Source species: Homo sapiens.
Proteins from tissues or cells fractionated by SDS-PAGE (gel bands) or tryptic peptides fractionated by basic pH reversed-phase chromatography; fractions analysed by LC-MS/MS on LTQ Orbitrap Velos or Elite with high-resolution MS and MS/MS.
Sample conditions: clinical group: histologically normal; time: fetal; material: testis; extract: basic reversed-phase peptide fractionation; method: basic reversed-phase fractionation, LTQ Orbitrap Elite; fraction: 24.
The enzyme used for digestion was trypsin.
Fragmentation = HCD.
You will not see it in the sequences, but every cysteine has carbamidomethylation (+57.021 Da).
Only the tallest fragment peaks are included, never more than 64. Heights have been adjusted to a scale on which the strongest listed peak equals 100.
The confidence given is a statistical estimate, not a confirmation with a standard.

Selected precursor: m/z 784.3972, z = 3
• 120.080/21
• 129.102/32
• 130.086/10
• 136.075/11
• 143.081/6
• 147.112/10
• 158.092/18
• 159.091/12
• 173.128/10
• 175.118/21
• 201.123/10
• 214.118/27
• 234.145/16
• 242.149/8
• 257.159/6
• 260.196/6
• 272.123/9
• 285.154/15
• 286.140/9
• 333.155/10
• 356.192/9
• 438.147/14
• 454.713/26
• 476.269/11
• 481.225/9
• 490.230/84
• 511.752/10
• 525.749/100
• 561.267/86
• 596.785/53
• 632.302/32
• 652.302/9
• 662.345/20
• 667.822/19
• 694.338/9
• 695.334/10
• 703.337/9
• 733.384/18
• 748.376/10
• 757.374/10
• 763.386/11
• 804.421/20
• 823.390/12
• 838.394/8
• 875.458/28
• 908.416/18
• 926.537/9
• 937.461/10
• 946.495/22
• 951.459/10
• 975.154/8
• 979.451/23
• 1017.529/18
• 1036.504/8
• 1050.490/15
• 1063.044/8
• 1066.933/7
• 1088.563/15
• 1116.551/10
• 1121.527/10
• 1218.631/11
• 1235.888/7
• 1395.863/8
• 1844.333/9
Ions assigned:
525.749	b12²⁺
561.267	b13²⁺
490.230	b11²⁺
596.785	b14²⁺
129.102	y1-H2O
632.302	b15²⁺
875.458	y8
214.118	int AAA
454.713	b10²⁺
979.451	b11
946.495	y9
804.421	y7
662.345	y5
667.822	b16²⁺
1017.529	y10
908.416	b10
733.384	y6
1050.490	b12
285.154	int AAAA
1088.563	y11
159.091	immonium W
476.269	y4
1121.527	b13
147.112	y1
951.459	a11
130.086	y1-NH3
652.302	b6
703.337	b17²⁺
481.225	b11-H2O²⁺
694.338	b17-H2O²⁺
260.196	y2
143.081	int AA
Proposed sequence: PGERPDGAGAAAAAAAAAAAAWDTLK
Confidence: 99%
Calculated monoisotopic mass: 2350.1666 Da | Precursor neutral mass: 2350.170 Da | Order not fixed by the main ion series: P1-D6, G7-A10, D23-T24